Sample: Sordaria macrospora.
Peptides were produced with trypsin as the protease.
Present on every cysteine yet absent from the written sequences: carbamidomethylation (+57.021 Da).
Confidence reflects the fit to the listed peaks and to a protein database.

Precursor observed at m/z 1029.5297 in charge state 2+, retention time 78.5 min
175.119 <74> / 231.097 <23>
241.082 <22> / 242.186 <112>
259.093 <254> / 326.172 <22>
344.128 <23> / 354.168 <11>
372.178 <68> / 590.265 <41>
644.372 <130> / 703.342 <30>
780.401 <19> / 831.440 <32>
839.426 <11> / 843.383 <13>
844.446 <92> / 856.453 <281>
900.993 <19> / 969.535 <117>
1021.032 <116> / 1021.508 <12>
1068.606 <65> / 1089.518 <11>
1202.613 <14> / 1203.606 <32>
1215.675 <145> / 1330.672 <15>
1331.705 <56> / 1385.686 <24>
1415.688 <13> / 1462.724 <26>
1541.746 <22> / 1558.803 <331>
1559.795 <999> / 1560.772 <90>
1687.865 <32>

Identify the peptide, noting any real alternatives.
EEIKPMDFVIPDQIIDR, almost certain, 99%

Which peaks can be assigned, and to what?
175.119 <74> y1+ / 231.097 <23> a2+
241.082 <22> b2-H2O+ / 242.186 <112> int. IK
259.093 <254> b2+ / 326.172 <22> int. IPD
344.128 <23> int. PMD / 354.168 <11> b3-H2O+
372.178 <68> b3+ / 590.265 <41> int. PMDFV
644.372 <130> y5+ / 703.342 <30> unassigned
780.401 <19> unassigned / 831.440 <32> unassigned
839.426 <11> y7-NH3+ / 843.383 <13> unassigned
844.446 <92> unassigned / 856.453 <281> y7+
900.993 <19> unassigned / 969.535 <117> y8+
1021.032 <116> unassigned / 1021.508 <12> unassigned
1068.606 <65> y9+ / 1089.518 <11> unassigned
1202.613 <14> b10+ / 1203.606 <32> unassigned
1215.675 <145> y10+ / 1330.672 <15> unassigned
1331.705 <56> unassigned / 1385.686 <24> unassigned
1415.688 <13> unassigned / 1462.724 <26> unassigned
1541.746 <22> unassigned / 1558.803 <331> y13+
1559.795 <999> unassigned / 1560.772 <90> unassigned
1687.865 <32> unassigned

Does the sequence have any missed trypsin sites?
Zero missed sites.

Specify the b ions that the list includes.
b2, b3 and b10.

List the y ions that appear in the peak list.
y1, y5, y7, y8, y9, y10 and y13.